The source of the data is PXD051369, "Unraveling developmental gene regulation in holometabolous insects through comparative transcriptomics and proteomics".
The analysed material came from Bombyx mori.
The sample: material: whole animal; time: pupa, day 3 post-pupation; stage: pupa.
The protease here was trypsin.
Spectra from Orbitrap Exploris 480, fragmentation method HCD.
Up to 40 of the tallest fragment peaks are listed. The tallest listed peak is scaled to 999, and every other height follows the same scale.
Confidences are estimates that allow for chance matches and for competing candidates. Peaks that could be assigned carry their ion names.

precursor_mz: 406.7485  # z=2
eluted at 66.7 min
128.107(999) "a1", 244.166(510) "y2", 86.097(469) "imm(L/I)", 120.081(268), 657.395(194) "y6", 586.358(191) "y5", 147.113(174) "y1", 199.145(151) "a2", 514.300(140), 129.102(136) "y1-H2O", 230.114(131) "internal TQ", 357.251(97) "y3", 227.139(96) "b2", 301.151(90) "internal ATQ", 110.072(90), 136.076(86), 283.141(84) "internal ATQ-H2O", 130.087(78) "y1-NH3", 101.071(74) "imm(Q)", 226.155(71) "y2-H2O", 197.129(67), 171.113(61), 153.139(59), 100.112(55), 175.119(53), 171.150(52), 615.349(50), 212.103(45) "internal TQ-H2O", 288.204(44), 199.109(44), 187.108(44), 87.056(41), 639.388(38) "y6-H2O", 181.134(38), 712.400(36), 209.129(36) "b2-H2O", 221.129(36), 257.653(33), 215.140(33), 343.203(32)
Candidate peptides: {"[Acetyl]-IATQLPK": "85%"}
Bond coverage: 5 of 6